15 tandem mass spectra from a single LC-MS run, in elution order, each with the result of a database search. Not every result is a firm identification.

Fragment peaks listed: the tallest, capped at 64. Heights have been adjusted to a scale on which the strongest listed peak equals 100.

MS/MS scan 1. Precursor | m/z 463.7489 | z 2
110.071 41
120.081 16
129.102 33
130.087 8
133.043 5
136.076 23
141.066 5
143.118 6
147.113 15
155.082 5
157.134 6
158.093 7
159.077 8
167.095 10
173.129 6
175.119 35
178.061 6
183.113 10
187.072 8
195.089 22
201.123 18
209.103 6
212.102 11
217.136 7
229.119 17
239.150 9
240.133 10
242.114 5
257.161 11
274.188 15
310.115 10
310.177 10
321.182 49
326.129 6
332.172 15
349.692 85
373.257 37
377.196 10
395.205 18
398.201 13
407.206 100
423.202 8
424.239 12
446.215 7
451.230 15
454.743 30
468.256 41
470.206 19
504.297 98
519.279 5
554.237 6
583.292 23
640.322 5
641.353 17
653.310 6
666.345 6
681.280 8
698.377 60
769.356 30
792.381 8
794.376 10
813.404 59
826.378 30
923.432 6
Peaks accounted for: y1 +R 175.119 | y2 +V 274.188 | y3 +V 373.257 | y4 +M 504.297 | y5 +H 641.353 | y5²⁺ 321.182 | y6 +G 698.377 | y6²⁺ 349.692 | y7 +D 813.404 | y7²⁺ 407.206 | b2 +LD 229.119 | b4 +GH 423.202 | b4²⁺ 212.102 | b5 +M 554.237 | b6 +V 653.310 | y1-NH3 158.093 | y2-NH3 257.161 | y7-H2O²⁺ 398.201 | a2 201.123 | a4 395.205 | parent-H2O²⁺ 454.743 | int(GH) 195.089 | int(DGH) 310.115 | int(GHM) 326.129 | immonium H 110.071
Sequence: LDGHMVVR
ID confidence: confident, 99%
Calculated mass: 925.4804 Da
Taxon: Mus musculus
Observed mass: 925.483 Da

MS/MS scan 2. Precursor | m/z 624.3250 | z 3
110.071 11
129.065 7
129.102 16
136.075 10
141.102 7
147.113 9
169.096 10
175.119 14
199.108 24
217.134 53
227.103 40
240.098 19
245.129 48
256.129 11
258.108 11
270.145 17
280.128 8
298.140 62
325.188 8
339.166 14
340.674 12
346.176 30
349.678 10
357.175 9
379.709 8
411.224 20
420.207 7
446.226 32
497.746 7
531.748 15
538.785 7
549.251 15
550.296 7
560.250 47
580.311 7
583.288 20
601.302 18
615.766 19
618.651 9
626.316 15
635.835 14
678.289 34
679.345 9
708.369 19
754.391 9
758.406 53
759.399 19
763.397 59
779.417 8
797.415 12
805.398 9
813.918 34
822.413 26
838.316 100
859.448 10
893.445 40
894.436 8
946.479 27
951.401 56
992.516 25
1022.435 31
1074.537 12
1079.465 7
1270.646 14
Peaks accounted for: y1 +K 147.113 | y4 +PSD 446.226 | y7 +PSK 758.406 | y7²⁺ 379.709 | y8 +T 859.448 | y9 +S 946.479 | y10 +Q 1074.537 | y12 +PV 1270.646 | y12²⁺ 635.835 | y13²⁺ +S 679.345 | y15²⁺ +PA 763.397 | y16²⁺ +T 813.918 | b2 +PF 245.129 | b3 +T 346.176 | b6 +PAS 601.302 | b8 +PV 797.415 | y1-H2O 129.102 | y15-H2O²⁺ 754.391 | y16-NH3²⁺ 805.398 | b6-H2O 583.288 | b8-H2O 779.417 | a2 217.134 | parent-NH3³⁺ 618.651 | int(PAS) 256.129 | int(TPA) 270.145 | int(PVQ) 325.188 | int(TPAS) 357.175 | int(PASPVQ) 580.311
Sequence: PFTPASPVQSTPSKPSDK
ID confidence: confident, 99%
Calculated mass: 1869.9472 Da
Taxon: Mus musculus
Observed mass: 1869.953 Da

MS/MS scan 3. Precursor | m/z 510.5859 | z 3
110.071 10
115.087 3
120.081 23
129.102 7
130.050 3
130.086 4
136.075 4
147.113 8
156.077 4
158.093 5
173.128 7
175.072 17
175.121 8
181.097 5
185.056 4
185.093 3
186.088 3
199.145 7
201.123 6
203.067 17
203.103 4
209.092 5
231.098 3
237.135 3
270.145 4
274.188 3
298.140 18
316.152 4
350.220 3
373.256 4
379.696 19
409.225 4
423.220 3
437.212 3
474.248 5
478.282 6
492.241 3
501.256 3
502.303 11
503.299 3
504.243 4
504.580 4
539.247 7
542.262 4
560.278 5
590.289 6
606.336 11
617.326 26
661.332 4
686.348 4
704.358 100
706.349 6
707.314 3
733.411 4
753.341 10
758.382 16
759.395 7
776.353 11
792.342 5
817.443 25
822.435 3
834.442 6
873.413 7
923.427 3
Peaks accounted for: y1 +K 147.113 | y3 +FE 423.220 | y4 +H 560.278 | y5 +T 661.332 | y6 +P 758.382 | y6²⁺ 379.696 | y7 +D 873.413 | y7²⁺ 437.212 | y1-H2O 129.102 | y1-NH3 130.086 | b2-NH3 209.092 | b5-H2O 539.247 | b7-H2O 753.341 | parent-H2O³⁺ 504.243 | parent-NH3³⁺ 504.580 | immonium H 110.071 | immonium F 120.081
Sequence: QPTTEVDPTHFEK with an M+1 precursor
ID confidence: probable, 90%
Calculated mass: 1527.7205 Da
Taxon: Mus musculus
Observed mass: 1528.736 Da (M+1 peak)

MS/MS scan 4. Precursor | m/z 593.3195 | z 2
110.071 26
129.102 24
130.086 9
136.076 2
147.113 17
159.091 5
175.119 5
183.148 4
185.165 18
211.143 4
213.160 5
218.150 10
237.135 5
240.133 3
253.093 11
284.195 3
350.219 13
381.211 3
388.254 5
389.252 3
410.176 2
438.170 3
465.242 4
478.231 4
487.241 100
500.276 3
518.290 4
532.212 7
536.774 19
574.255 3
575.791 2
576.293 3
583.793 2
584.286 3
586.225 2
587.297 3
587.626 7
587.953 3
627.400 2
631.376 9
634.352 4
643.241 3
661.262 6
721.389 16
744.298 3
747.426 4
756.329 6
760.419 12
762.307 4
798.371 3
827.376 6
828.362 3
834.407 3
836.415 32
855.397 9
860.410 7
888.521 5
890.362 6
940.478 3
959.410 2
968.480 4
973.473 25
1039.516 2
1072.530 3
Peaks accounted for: y1 +K 147.113 | y2 +A 218.150 | y4 +GL 388.254 | y7 +GFE 721.389 | y8 +D 836.415 | y9 +H 973.473 | y9²⁺ 487.241 | y10 +V 1072.530 | y10²⁺ 536.774 | b2 +IV 213.160 | b3 +H 350.219 | b4 +D 465.242 | b7 +GFE 798.371 | b8 +G 855.397 | b9 +L 968.480 | b10 +A 1039.516 | y1-H2O 129.102 | y1-NH3 130.086 | y5-NH3 500.276 | y9-H2O²⁺ 478.231 | a2 185.165 | int(VH) 237.135 | int(HD) 253.093 | immonium H 110.071
Sequence: IVHDGFEGLAK
ID confidence: confident, 99%
Calculated mass: 1184.6190 Da
Taxon: Mus musculus
Observed mass: 1184.624 Da

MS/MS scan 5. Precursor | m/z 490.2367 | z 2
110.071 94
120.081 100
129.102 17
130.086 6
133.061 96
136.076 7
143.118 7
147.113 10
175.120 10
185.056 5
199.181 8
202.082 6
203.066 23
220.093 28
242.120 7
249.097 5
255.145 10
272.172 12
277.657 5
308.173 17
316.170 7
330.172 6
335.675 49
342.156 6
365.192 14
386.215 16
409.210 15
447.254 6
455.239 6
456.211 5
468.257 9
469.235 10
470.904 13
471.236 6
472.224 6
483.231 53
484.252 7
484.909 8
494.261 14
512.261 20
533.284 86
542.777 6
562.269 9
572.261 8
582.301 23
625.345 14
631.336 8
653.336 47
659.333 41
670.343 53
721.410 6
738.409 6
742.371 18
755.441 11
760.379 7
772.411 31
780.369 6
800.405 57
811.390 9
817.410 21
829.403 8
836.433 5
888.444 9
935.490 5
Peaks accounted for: y1 +N 133.061 | y2 +S 220.093 | b3 +AVH 308.173 | b4 +G 365.192 | b5 +F 512.261 | b6 +F 659.333 | b6²⁺ 330.172 | b7 +T 760.379 | y2-H2O 202.082 | y2-NH3 203.066 | b7-H2O 742.371 | b8-H2O 829.403 | a2 143.118 | a6 631.336 | int(HGF) 342.156 | immonium H 110.071 | immonium F 120.081
Sequence: AVHGFFTSN
ID confidence: confident, 99%
Calculated mass: 978.4559 Da
Taxon: Mus musculus
Observed mass: 978.459 Da

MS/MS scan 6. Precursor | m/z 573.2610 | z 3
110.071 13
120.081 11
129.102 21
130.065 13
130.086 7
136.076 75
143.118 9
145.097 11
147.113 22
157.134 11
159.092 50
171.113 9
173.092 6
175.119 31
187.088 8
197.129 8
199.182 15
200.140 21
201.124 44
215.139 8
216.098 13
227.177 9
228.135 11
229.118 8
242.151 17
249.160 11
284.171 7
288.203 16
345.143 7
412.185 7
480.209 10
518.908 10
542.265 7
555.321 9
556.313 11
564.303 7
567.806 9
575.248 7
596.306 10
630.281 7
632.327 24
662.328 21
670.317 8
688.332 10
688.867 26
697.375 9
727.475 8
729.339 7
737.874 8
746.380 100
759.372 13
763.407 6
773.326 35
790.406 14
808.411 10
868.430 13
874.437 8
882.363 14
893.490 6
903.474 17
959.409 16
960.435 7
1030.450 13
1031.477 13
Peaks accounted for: y1 +K 147.113 | y2 +H 284.171 | y4 +EE 542.265 | y5 +Q 670.317 | y6 +C 773.326 | y7 +W 959.409 | y7²⁺ 480.209 | y8 +A 1030.450 | y12²⁺ 729.339 | y13³⁺ +P 518.908 | b5 575.248 | b6 +L 688.332 | b7 +A 759.372 | y1-H2O 129.102 | y1-NH3 130.086 | int(PNAE) 412.185 | int(PNAELA) 596.306 | immonium H 110.071 | immonium Y 136.076 | immonium W 159.092
Sequence: YPNAELAWCQEEHK
ID confidence: confident, 99%
Calculated mass: 1716.7566 Da
Taxon: Mus musculus
Observed mass: 1716.761 Da

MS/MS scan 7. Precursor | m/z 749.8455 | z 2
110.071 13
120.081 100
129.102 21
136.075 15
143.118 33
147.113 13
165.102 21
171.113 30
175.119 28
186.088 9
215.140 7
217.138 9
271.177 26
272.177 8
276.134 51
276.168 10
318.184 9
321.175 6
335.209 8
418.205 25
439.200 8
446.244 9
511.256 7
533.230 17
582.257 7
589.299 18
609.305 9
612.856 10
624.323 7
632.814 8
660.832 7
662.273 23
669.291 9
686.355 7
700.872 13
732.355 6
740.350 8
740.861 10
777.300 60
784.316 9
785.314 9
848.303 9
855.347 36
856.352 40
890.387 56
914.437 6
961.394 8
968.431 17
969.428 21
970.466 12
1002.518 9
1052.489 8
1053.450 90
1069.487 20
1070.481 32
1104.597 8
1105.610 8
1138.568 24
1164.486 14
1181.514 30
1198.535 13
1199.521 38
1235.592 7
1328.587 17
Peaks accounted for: y1 +R 175.119 | y3 +QD 418.205 | y4 +N(+0.98) 533.230 | y5 +E 662.273 | y6 +D 777.300 | y7 +I 890.387 | y8 +Y 1053.450 | y9 +Q 1181.514 | y10 +F 1328.587 | b2 +AV 171.113 | b3 +F 318.184 | b4 +Q 446.244 | b5 +Y 609.305 | y9-NH3 1164.486 | y9-H2O²⁺ 582.257 | a2 143.118 | int(FQ) 276.134 | int(FQY) 439.200 | immonium F 120.081 | immonium Y 136.075
Sequence: AVFQYIDEN(+0.98)QDR
ID confidence: confident, 99%
Calculated mass: 1497.6736 Da
Taxon: Mus musculus
Observed mass: 1497.676 Da

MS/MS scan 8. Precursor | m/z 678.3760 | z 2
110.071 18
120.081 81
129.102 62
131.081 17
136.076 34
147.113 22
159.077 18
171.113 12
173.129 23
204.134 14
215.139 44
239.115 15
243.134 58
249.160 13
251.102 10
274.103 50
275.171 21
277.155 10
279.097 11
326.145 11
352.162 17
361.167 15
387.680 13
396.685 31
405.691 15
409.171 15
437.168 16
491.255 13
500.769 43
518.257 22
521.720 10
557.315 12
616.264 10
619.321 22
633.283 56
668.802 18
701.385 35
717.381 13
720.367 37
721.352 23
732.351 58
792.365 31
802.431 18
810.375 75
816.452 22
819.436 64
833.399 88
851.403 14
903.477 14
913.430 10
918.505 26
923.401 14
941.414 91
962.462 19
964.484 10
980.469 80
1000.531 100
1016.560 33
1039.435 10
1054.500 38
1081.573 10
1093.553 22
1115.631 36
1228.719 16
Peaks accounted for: y1 +K 147.113 | y2 +Q 275.171 | y6 701.385 | y7 +T 802.431 | y8 +T 903.477 | y9 +P 1000.531 | y9²⁺ 500.769 | y10²⁺ +L 557.315 | b2 +EI 243.134 | b10 1081.573 | y1-H2O 129.102 | a2 215.139
Sequence: EILPTTPISEQK
ID confidence: confident, 99%
Calculated mass: 1354.7344 Da
Taxon: Mus musculus
Observed mass: 1354.737 Da

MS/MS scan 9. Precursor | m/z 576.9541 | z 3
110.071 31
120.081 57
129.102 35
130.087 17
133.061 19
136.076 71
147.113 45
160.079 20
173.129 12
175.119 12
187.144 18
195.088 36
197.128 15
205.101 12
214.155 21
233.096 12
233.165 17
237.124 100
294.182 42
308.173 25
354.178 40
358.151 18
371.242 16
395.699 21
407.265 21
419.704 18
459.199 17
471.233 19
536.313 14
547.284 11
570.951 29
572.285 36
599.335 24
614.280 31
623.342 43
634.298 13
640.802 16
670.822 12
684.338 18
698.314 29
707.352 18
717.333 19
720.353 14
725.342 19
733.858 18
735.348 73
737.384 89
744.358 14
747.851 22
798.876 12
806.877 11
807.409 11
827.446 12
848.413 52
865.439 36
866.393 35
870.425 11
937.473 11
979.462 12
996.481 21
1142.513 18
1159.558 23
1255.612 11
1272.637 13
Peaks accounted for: y1 +R 175.119 | y5 547.284 | y6 +H 684.338 | y7 +W 870.425 | y10²⁺ +NNE 614.280 | y11²⁺ +I 670.822 | y12²⁺ +F 744.358 | y12-H2O²⁺ 735.348 | a2 214.155 | parent-H2O³⁺ 570.951 | immonium H 110.071 | immonium F 120.081
Sequence: QIFINNEWHDAVSR
ID confidence: probable, 90%
Calculated mass: 1727.8380 Da
Taxon: Mus musculus
Observed mass: 1727.840 Da

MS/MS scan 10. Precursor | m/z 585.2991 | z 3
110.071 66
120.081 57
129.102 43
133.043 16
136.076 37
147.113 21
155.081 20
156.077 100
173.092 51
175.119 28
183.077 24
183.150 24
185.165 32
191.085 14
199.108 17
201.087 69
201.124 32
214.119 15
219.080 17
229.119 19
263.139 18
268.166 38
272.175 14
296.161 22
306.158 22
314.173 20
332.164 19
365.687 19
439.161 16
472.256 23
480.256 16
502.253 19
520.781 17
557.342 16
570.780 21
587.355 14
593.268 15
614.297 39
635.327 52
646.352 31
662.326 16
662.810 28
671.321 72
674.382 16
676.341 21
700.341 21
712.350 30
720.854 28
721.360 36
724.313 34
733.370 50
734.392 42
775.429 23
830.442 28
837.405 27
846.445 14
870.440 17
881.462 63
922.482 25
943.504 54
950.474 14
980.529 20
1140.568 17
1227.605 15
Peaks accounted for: y1 +H 156.077 | y5 635.327 | y6 +V 734.392 | y7 +F 881.462 | y8 +V 980.529 | y9 +C(+57.02) 1140.568 | y9²⁺ 570.780 | y10 +S 1227.605 | y10²⁺ 614.297 | y11²⁺ +N 671.321 | y12²⁺ +V 720.854 | b2 +EA 201.087 | b3 +I 314.173 | y4-H2O 480.256 | y11-NH3²⁺ 662.810 | y12-NH3²⁺ 712.350 | b2-H2O 183.077 | b3-H2O 296.161 | a2 173.092 | int(VN) 214.119 | immonium H 110.071 | immonium F 120.081 | immonium C(cam) 133.043 | y12²⁺+i 721.360
Sequence: EAIVNSC(+57.02)VFVHQTLH
ID confidence: probable, 90%
Calculated mass: 1752.8617 Da
Taxon: Mus musculus
Observed mass: 1752.875 Da

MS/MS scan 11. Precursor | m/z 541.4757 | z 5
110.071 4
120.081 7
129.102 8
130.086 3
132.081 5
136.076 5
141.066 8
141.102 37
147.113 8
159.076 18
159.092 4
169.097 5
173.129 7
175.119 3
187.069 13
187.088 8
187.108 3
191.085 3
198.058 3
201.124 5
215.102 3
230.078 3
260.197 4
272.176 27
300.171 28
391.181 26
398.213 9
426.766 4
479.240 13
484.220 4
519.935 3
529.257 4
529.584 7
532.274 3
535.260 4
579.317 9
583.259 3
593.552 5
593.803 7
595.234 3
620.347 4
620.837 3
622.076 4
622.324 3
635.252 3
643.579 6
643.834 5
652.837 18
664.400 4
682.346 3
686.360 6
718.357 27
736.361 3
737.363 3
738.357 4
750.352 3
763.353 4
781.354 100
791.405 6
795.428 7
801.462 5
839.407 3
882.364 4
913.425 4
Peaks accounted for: y1 +K 147.113 | y2 +L 260.197 | b2 +SL 201.124 | b7 686.360 | y1-H2O 129.102 | y1-NH3 130.086 | y9-NH3²⁺ 532.274 | b10-H2O²⁺ 479.240 | a2 173.129 | immonium F 120.081 | immonium Y 136.076
Sequence: SLRGTGNTSTDGSYKPSFLTDQELK with an M+1 precursor
ID confidence: unlikely, 30%
Observed mass: 2702.342 Da (M+1 peak)

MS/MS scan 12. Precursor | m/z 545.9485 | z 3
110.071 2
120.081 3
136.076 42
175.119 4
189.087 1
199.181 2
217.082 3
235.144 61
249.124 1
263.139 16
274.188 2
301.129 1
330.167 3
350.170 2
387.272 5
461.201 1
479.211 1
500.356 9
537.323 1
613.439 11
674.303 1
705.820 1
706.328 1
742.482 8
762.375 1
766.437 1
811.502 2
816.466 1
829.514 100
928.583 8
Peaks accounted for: no assignments
Sequence: no peptide assigned
Observed mass: 1634.824 Da

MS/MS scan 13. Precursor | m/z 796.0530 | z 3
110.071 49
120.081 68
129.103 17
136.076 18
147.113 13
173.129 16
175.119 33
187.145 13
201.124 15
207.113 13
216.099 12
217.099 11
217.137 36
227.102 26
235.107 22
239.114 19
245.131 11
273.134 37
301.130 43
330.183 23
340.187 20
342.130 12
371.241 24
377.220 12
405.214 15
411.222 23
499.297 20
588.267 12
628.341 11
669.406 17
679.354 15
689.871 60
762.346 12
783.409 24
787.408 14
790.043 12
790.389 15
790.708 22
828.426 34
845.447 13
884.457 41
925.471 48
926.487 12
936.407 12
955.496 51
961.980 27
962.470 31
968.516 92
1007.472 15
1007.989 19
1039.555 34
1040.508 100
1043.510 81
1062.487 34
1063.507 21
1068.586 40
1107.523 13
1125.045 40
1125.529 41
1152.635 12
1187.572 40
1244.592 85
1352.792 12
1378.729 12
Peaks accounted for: y1 +R 175.119 | y7 783.409 | y8 +T 884.457 | y9 +A 955.496 | y10 +I 1068.586 | y15²⁺ 828.426 | y18²⁺ +NDE 1007.472 | b2 +ML 245.131 | y19-H2O²⁺ 1062.487 | a2 217.137 | parent-H2O³⁺ 790.043 | int(DEP) 342.130 | int(PEDFV) 588.267 | immonium H 110.071 | immonium F 120.081
Sequence: MLQNDEPEDFVIATGEVHSVR
ID confidence: probable, 90%
Calculated mass: 2385.1271 Da
Taxon: Mus musculus
Observed mass: 2385.137 Da

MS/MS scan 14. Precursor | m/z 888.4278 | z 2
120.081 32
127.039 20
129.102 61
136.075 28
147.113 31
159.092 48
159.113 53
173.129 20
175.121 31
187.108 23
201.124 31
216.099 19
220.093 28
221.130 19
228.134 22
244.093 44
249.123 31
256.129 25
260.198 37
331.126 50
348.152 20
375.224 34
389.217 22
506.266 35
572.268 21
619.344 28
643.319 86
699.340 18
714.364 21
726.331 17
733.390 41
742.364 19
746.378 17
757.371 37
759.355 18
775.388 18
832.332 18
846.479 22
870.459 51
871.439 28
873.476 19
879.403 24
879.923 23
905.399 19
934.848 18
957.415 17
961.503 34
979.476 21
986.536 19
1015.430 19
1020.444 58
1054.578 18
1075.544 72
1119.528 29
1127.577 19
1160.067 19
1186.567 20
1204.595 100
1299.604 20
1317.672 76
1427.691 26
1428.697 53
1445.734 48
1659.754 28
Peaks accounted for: y1 +K 147.113 | y2 +I 260.198 | y3 +D 375.224 | y4 +M 506.266 | y5 +L 619.344 | y6 +N 733.390 | y7 +L 846.479 | y8 +D 961.503 | y9 +N 1075.544 | y10 +E 1204.595 | y11 +L 1317.672 | y12 +Q 1445.734 | b3 +SN(+0.98)Q 331.126 | b5 +QL 572.268 | y1-H2O 129.102 | y10-H2O 1186.567 | y12-NH3 1428.697 | y12-H2O²⁺ 714.364 | parent-NH3²⁺ 879.923
Sequence: SN(+0.98)QQLENDLNLMDIK
ID confidence: probable, 95%
Calculated mass: 1774.8407 Da
Taxon: Mus musculus
Observed mass: 1774.841 Da

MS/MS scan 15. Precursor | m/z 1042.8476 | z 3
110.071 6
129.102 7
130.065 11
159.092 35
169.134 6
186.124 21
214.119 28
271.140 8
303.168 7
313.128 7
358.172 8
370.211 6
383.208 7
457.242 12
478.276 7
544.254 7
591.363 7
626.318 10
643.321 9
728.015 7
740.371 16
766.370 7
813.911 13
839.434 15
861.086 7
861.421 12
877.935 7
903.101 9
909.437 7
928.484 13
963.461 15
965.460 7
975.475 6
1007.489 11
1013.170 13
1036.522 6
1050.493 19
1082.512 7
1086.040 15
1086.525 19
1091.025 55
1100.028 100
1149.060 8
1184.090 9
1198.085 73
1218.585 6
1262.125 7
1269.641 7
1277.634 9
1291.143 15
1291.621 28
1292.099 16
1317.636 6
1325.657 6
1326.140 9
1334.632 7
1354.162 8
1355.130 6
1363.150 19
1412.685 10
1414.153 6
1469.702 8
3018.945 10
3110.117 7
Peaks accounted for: y3 +NVA 303.168 | y9 928.484 | b5 478.276 | b6 +L 591.363 | b9 +SC(+57.02)H 975.475 | b11 +GW 1218.585 | b12 +V 1317.636 | b18²⁺ 963.461 | b20²⁺ +SS 1050.493 | b21²⁺ +V 1100.028 | b23²⁺ +PV 1198.085 | b24²⁺ +W 1291.143 | b25²⁺ +S 1334.632 | b26²⁺ +G 1363.150 | b27²⁺ +V 1412.685 | b28²⁺ +N 1469.702 | b21-H2O²⁺ 1091.025 | b25-H2O²⁺ 1325.657 | b26-H2O²⁺ 1354.162 | int(VN-CO) 186.124 | int(VN) 214.119 | int(GVN) 271.140 | int(SGVN) 358.172 | int(GVNV) 370.211 | int(PVW) 383.208 | immonium H 110.071 | immonium W 159.092
Sequence: LGVHALSC(+57.02)HGWVLGEHGDSSVPVWSGVNVA
ID confidence: probable, 90%
Calculated mass: 3125.5141 Da
Taxon: Mus musculus
Observed mass: 3125.521 Da

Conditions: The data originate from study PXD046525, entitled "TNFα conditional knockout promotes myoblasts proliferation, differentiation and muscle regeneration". The sample was prepared from Mus musculus. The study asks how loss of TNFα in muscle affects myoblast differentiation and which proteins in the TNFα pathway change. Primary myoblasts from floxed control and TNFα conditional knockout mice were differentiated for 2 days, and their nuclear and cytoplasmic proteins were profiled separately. The proteins were cleaved with trypsin. MS2 spectra: HCD, acquired on Orbitrap Exploris 480.